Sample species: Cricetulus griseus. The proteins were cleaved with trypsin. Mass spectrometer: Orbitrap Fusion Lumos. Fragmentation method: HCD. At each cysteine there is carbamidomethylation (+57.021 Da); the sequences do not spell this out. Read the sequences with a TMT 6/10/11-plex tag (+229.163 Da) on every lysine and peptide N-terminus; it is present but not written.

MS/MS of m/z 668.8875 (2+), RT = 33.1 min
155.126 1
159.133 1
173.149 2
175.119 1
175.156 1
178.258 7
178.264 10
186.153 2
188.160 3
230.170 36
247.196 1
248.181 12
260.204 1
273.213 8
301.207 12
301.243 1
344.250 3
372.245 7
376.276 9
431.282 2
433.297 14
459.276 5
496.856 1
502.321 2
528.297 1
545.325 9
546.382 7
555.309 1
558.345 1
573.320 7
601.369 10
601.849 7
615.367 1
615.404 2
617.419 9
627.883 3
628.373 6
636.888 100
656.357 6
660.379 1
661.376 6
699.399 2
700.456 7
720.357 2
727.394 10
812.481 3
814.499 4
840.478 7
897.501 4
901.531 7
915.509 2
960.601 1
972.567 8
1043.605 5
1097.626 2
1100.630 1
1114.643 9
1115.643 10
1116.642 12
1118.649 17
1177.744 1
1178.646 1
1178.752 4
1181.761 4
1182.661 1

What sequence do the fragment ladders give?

The precursor at m/z 668.8875 with charge 2+ has a neutral mass of 1335.760 Da.

In the y series, reading runs from the C-terminus and begins at water plus a proton (19.018):
y1 376.276: +357.258 = K(+229.16)
y2 433.297: +57.021 = G
y3 546.382: +113.085 = L/I
y4 617.419: +71.037 = A
The last y ion falls 719.35 short of MH+, which corresponds to an open gap

b series, read from the N-terminus, starting from a proton (1.007):
b1 301.207: +300.200 = A with the terminal +229.16
b2 372.245: +71.038 = A
b3 459.276: +87.031 = S
b4 573.320: +114.044 = N
b5 720.357: +147.037 = M(+15.99)

The peptide comes out as AASNM[Oxidation]ALGK, calculated mass 1335.759 Da. The masses do not tell L from I, so that choice is not read from the ladders.

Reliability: secure, 99%
Assigned peaks: parent-CH4SO^2 = 636.888, cleaved tag = 230.170, y2 = 433.297, b1 = 301.207, b6-CH4SO = 727.394, y4 = 617.419, a4 = 545.325, y1 = 376.276, y8-CH4SO = 972.567, a1 = 273.213, y7-CH4SO = 901.531, b4 = 573.320, y3 = 546.382, y5-CH4SO = 700.456, b2 = 372.245, b7-CH4SO = 840.478, b5-CH4SO = 656.357, b3 = 459.276, b8-CH4SO = 897.501, y6-CH4SO = 814.499, a2 = 344.250, a3 = 431.282, b5 = 720.357, b4-H2O = 555.309, parent-NH3^2 = 660.379